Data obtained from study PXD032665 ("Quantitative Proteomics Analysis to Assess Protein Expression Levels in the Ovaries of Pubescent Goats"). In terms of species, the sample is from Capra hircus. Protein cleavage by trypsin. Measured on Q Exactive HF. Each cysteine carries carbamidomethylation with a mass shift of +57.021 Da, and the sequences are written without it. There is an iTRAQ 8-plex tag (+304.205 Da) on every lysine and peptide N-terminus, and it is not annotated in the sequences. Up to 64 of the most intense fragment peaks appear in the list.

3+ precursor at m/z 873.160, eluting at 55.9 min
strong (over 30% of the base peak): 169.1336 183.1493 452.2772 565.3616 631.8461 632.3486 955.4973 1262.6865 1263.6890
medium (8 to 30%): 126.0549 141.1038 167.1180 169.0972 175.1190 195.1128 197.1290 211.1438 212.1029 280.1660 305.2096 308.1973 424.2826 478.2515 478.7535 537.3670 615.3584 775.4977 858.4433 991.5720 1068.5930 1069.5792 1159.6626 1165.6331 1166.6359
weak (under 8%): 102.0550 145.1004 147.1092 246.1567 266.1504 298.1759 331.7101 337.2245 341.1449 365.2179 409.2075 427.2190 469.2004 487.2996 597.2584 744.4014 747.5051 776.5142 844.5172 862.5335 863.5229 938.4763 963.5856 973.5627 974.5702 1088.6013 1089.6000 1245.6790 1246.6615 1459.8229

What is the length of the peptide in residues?
21 amino acid residues.

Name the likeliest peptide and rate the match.
1. FIPLSEPAPVPPIPNEQQLAR 99%

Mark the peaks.
102.0550 imm E | 141.1038 internal PA-28 | 167.1180 internal PP-28 | 169.0972 internal PA | 169.1336 internal PV-28 | 175.1190 y1 | 183.1493 internal IP-28 | 195.1128 internal PP | 197.1290 internal PV | 211.1438 internal IP | 212.1029 internal PN | 246.1567 y2 | 266.1504 internal PAP | 280.1660 internal PLS-18 | 298.1759 internal PLS | 308.1973 internal PPI | 341.1449 internal PNE | 365.2179 internal PAPV | 424.2826 a1 | 427.2190 internal PLSE | 452.2772 b1 | 478.2515 y8(2+) | 478.7535 y8(2+) 13C | 487.2996 y4 | 537.3670 a2 | 565.3616 b2 | 597.2584 internal PNEQQ | 615.3584 y5 | 631.8461 y11(2+) | 632.3486 y11(2+) 13C | 744.4014 y6 | 747.5051 a4 | 775.4977 b4 | 844.5172 b5-18 | 858.4433 y7 | 862.5335 b5 | 938.4763 y8-17 | 955.4973 y8 | 963.5856 a6 | 973.5627 b6-18 | 974.5702 b6-18 13C | 991.5720 b6 | 1159.6626 b8 | 1165.6331 y10 | 1166.6359 y10 13C | 1262.6865 y11 | 1263.6890 y11 13C

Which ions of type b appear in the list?
b1, b2, b4, b5, b6 and b8.